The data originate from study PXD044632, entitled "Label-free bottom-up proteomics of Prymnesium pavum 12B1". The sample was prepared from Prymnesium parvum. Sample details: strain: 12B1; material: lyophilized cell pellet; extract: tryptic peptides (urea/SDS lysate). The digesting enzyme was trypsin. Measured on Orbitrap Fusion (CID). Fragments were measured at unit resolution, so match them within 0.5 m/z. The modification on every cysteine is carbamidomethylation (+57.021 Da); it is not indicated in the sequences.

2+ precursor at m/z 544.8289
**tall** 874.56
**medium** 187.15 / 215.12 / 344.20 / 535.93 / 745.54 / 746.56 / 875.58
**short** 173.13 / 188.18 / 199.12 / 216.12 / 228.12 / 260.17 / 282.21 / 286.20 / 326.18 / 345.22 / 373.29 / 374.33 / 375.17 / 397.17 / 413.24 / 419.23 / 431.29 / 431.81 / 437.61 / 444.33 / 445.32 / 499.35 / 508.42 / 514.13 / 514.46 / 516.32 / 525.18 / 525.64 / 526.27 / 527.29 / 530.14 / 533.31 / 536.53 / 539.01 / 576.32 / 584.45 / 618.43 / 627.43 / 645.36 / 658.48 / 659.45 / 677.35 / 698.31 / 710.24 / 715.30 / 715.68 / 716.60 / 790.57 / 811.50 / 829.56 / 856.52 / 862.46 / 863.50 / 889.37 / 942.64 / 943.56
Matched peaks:
m/z 260.17: y2 +LK
m/z 373.29: y3 +L
m/z 444.33: y4 +A
m/z 658.48: y6 +LT
m/z 745.54: y7 +S
m/z 874.56: y8 +E
m/z 215.12: b2 +TL
m/z 344.20: b3 +E
m/z 431.29: b4 +S
m/z 645.36: b6 +LT
m/z 829.56: b8 +AL
m/z 942.64: b9 +L
m/z 856.52: y8-H2O
m/z 413.24: b4-H2O
m/z 526.27: b5-H2O
m/z 811.50: b8-H2O
m/z 187.15: a2
m/z 516.32: a5
m/z 535.93: prec-H2O^2
m/z 374.33: y3 M+1
m/z 445.32: y4 M+1
m/z 746.56: y7 M+1
m/z 875.58: y8 M+1
m/z 943.56: b9 M+1
Leading candidate: TLESLTALLK (high)
Modified residues: none
Intensity explained: 80%
Cleavages seen: 7 of 9
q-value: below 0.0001
Source protein: C3H1-type domain-containing protein (AB1Y20_016728, A0AB34IBW6)
Location: 116-125
Observed mass: 1087.643 Da
Residues whose order the peaks leave open: T1-L2, L5-T6